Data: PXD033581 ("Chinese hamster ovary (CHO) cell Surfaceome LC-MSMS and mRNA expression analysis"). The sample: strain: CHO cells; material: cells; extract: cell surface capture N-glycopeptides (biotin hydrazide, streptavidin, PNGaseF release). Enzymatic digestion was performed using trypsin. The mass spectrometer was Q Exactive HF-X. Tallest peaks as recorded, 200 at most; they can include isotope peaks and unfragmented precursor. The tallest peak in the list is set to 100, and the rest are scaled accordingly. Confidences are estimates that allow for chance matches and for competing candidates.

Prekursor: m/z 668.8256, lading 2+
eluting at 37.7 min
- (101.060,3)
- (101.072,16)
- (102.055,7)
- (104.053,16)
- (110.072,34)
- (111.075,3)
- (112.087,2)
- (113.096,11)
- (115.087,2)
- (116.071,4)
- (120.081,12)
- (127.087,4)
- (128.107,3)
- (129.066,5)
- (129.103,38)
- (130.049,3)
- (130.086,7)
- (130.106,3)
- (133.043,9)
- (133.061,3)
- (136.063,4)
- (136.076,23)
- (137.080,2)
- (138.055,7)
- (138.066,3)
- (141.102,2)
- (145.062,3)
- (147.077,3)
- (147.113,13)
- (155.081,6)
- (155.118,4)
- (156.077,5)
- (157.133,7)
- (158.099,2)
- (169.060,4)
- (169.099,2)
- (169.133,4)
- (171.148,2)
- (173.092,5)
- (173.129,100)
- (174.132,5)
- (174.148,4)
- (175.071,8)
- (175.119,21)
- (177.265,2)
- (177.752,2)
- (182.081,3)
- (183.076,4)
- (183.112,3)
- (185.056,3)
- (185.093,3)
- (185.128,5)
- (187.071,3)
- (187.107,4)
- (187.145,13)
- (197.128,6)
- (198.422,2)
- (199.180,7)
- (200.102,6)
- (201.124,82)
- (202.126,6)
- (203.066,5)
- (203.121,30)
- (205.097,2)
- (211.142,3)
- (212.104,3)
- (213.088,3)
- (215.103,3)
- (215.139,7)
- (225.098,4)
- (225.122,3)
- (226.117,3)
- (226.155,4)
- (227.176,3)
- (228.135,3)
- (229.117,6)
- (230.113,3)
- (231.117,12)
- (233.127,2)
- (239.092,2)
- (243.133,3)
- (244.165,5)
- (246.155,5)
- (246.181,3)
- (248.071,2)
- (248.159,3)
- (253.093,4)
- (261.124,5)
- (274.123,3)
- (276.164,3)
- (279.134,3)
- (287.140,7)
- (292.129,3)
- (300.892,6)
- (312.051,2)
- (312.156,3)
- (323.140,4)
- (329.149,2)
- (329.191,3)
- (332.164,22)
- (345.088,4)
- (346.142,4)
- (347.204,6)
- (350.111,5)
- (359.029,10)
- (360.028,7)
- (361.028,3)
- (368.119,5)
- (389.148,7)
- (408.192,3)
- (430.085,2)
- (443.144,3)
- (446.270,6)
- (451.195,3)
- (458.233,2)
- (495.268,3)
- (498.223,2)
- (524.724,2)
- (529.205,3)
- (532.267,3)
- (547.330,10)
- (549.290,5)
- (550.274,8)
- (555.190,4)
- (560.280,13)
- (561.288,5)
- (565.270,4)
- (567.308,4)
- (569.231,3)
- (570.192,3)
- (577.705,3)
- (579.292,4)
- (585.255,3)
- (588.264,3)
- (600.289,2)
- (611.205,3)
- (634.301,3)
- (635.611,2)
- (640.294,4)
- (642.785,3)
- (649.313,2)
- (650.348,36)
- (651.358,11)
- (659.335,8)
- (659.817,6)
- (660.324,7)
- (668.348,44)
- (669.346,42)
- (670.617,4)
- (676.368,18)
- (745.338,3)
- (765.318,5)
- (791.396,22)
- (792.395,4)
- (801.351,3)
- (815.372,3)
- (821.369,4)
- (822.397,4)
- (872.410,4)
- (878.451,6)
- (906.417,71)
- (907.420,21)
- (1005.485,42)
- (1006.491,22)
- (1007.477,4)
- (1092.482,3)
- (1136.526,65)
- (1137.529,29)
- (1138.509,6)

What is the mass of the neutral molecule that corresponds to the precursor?
The value is 1335.637 Da, the product of (m/z − 1.00728) and 2.

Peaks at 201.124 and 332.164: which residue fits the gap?
The gap is 131.040, which matches methionine (M), residue mass 131.040.

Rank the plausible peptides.
TVMVDN(deam)ETVATR 99%

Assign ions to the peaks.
{"175.12": "y1", "276.16": "y2", "347.20": "y3", "446.27": "y4", "676.37": "y6", "791.40": "y7", "906.42": "y8", "1005.49": "y9", "1136.53": "y10", "201.12": "b2", "332.16": "b3", "329.19": "y3-H2O", "659.34": "y6-NH3", "183.11": "b2-H2O", "173.13": "a2", "659.82": "p-H2O^2", "155.08": "int AT-H2O", "173.09": "int AT", "187.11": "int VD-CO", "203.12": "int VM-CO", "215.10": "int VD", "231.12": "int VM", "346.14": "int MVD", "102.06": "imm. E", "104.05": "imm. M", "112.09": "imm. R-NH3", "174.13": "a2 isotope", "202.13": "b2 isotope", "660.32": "p-H2O^2 isotope", "792.40": "y7 isotope", "907.42": "y8 isotope", "1006.49": "y9 isotope", "1137.53": "y10 isotope"}

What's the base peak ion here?
For m/z 173.129, the assignment is a2: the first 2 residues (TV), charge 1+, minus CO.

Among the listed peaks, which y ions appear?
y1, y2, y3, y4, y6, y7, y8, y9 and y10.

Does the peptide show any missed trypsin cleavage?
No missed sites.

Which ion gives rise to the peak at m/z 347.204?
The ion y3 gives the peak at m/z 347.204; it corresponds to the last 3 residues (ATR), charge 1+.